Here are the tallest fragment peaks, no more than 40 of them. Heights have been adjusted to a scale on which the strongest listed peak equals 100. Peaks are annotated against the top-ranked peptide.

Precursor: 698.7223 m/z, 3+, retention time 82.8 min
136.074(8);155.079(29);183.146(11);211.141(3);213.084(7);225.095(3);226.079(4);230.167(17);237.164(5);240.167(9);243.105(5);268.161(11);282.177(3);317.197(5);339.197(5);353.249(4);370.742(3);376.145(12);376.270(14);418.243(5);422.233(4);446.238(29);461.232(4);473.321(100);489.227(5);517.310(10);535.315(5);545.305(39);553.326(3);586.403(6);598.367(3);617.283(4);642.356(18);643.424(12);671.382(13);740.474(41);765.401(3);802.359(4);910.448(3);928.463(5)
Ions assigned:
376.270  y(1)
473.321  y(2)
237.164  y(2)²⁺
586.403  y(3)
643.424  y(4)
740.474  y(5)
370.742  y(5)²⁺
268.161  b(3)
553.326  b(6)
765.401  b(8)
928.463  b(9)
535.315  b(6)-H2O
910.448  b(9)-H2O
240.167  a(3)
155.079  GP internal
183.146  PI-CO internal
211.141  PI internal
213.084  PD internal
243.105  QN internal
282.177  PIA internal
339.197  GPIA internal
376.145  PDY internal
489.227  PDYI internal
617.283  PDYIQ internal
136.074  imm(Y)
230.167  cleaved tag
Plausible peptides:
1. IGPIATPDYIQNAPGLPK[+229.1629] (confidence 99%)
Precursor mass error: -13.0 ppm; Share of listed intensity explained: 69%; Observed mass: 2093.145 Da; Residues the ladder does not order: I1-P3, I4-T6, P7-D8, I10-A13

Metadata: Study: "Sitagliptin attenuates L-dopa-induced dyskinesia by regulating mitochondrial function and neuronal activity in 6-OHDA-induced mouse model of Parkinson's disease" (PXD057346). The biological material was derived from Mus musculus. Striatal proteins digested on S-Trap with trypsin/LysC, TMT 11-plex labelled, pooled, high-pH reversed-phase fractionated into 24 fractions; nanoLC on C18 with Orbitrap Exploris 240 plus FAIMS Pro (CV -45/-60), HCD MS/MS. Proteins were cut into peptides with trypsin. Instrument = Orbitrap Exploris 240; fragmentation = HCD.